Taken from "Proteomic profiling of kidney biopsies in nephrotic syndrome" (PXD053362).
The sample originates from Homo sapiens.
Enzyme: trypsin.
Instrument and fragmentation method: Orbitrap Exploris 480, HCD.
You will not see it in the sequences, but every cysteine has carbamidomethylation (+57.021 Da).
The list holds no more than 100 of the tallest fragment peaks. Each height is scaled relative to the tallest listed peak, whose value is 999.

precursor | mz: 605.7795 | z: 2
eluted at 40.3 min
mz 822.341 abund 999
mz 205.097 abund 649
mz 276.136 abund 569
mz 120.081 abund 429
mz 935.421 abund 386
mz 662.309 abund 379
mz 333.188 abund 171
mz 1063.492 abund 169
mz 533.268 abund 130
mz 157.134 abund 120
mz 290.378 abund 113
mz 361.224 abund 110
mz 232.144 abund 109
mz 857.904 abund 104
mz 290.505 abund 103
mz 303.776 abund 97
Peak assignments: imm(F) 120.081, b2 205.097, y2 232.144, b3 276.136, y3 333.188, y5 533.268, y6 662.309, y7 822.341, y8 935.421, y10 1063.492
Candidate: FGALCEAETGR
Confidence: 99%
Molecular formula: C50H79N15O18S
Mass error: -0.3 ppm
Explained intensity: 86%
Cleavages seen: 8 of 10
Precursor neutral mass: 1209.544 Da